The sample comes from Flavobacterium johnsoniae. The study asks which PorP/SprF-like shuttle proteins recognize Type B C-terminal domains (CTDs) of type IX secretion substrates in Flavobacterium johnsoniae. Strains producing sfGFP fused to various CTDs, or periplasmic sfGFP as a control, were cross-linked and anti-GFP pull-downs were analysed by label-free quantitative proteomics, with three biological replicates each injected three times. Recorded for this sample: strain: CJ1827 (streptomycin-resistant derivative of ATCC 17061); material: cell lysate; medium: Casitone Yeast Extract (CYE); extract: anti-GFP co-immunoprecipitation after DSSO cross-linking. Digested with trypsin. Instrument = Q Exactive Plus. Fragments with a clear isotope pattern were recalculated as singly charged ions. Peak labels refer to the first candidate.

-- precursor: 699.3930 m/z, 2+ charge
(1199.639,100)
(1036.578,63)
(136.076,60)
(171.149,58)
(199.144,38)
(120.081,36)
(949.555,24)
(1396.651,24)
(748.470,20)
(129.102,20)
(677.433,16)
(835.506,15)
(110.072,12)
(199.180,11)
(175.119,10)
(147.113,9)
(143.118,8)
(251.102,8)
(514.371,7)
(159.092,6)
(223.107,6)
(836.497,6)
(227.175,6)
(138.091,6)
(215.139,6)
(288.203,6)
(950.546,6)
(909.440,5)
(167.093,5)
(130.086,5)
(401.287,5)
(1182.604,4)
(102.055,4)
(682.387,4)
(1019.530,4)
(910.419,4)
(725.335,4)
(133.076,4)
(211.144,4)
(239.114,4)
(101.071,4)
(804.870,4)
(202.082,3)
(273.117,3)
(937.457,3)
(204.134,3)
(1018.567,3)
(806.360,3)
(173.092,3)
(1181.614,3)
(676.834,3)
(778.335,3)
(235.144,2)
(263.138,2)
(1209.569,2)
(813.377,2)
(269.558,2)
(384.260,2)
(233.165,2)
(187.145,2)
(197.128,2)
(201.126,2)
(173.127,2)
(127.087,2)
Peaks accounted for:
Y immonium: 136.076
a2: 171.149
y1: 175.119
b2: 199.144
int(LL-CO): 199.180
int(SN): 202.082
int(YS-CO): 223.107
int(LL): 227.175
int(VY-CO): 235.144
int(YS): 251.102
int(VY): 263.138
int(NSA): 273.117
y2: 288.203
y3-NH3: 384.260
y3: 401.287
y4: 514.371
y5: 677.433
y6: 748.470
y7: 835.506
y8: 949.555
y9-H2O: 1018.567
y9: 1036.578
y10: 1199.639
Best match: VVYSNSAYLLLR [0.99]
Modified residues: none; Elemental formula: C65H104N16O18; Monoisotopic mass: 1396.7715 Da; Precursor error: -0.0 ppm; Bonds covered: 10 of 11; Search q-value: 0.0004; Source protein: Beta-lactamase (Fjoh_2105, A5FI36); Protein positions: 164-175; Taxon: Flavobacterium johnsoniae; Stretches of unproven order: none